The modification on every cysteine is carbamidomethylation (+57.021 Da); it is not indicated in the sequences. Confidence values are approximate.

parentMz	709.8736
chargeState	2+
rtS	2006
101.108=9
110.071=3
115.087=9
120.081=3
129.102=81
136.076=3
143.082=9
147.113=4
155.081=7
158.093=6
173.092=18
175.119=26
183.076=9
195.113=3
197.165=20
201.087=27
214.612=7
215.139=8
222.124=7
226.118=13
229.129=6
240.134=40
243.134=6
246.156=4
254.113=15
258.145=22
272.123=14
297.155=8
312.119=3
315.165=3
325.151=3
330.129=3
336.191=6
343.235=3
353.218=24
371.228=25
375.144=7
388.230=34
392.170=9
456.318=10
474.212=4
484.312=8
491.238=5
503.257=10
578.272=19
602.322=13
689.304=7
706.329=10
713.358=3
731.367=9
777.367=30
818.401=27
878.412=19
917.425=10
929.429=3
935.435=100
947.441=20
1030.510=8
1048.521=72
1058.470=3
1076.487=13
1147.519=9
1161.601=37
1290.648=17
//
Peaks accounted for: 101.108 -> a1; 155.081 -> internal TA-H2O; 158.093 -> y1-NH3; 173.092 -> internal TA; 175.119 -> y1; 215.139 -> internal EI-CO; 240.134 -> b2-H2O; 243.134 -> internal EI; 258.145 -> b2; 297.155 -> internal QSV-H2O; 315.165 -> internal QSV; 343.235 -> a3; 353.218 -> b3-H2O; 371.228 -> b3; 375.144 -> y3-NH3; 392.170 -> y3; 456.318 -> a4; 474.212 -> y4-NH3; 484.312 -> b4; 491.238 -> y4; 578.272 -> y5; 689.304 -> y6-NH3; 706.329 -> y6; 777.367 -> y7; 878.412 -> y8; 917.425 -> y9-H2O; 935.435 -> y9; 1030.510 -> y10-H2O; 1048.521 -> y10; 1161.601 -> y11; 1290.648 -> y12
ID: KEILGTAQSVGCR
Assignment confidence: 0.99
Cleavages seen: 11 of 12 | Protein: Large ribosomal subunit protein uL11A (RPL12A, P0CX53) | Location: 130-142 | Precursor neutral mass: 1417.733 Da | Specificity: one end was not made by the enzyme

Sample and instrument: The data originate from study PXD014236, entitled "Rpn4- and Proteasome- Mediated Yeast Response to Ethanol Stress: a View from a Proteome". Species: Saccharomyces cerevisiae. The sample: medium: YPD. Digested with trypsin. Spectra from Q Exactive HF.